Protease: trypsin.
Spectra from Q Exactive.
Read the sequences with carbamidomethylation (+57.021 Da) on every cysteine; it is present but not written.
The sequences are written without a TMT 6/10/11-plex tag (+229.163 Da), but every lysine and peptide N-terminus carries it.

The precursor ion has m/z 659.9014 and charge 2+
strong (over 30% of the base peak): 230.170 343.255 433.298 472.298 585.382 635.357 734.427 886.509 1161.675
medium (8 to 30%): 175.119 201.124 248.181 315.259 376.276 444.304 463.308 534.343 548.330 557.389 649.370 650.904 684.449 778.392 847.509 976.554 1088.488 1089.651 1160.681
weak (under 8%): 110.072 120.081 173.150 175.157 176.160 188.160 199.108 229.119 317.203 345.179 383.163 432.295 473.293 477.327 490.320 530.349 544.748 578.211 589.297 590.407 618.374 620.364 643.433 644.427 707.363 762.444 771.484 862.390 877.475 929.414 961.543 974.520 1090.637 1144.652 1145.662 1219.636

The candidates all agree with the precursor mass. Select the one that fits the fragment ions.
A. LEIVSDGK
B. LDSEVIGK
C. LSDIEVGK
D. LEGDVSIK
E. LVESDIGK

A, LEIVSDGK. Matched b and y ion counts: 13 for A, 5 for B, 5 for C, 5 for D and 6 for E.

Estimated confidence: confident
Peaks accounted for:
230.170  whole tag
315.259  a1
343.255  b1
376.276  y1
433.298  y2
444.304  a2
472.298  b2
548.330  y3
557.389  a3
585.382  b3
635.357  y4
650.904  precursor-H2O^2
684.449  b4
734.427  y5
771.484  b5
847.509  y6
886.509  b6
976.554  y7